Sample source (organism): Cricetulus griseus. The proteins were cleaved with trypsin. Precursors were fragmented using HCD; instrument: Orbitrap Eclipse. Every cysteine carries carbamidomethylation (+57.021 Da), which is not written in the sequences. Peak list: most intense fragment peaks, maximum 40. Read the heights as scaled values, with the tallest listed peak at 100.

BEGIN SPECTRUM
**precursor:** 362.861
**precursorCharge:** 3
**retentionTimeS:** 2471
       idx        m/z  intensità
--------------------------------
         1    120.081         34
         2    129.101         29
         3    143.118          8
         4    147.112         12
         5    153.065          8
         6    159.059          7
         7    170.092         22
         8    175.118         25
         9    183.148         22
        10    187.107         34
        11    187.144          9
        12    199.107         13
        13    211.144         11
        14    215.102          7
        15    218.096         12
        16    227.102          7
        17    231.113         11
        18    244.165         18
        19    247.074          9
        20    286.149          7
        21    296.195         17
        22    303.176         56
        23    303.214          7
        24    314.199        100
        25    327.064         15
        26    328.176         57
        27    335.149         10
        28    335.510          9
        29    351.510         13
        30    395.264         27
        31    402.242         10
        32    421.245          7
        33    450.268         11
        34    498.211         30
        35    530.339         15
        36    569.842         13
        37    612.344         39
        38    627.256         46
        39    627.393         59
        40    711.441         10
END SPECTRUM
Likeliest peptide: NMDVPNIKR
Chance of being right: 0.99
Elemental formula: C45H79N15O14S
Calculated monoisotopic mass: 1085.5652 Da
Bonds covered: 5 of 8
Measured neutral mass: 1085.561 Da
Peptide ends: one end was not made by the enzyme
Order taken from the database: N1-M2, D3-V4, N6-I7
Annotated peaks: {"y1": 175.12, "y2": 303.21, "y4": 530.34, "y5": 627.39, "y5^2": 314.20, "y7^2": 421.25, "a2": 218.10}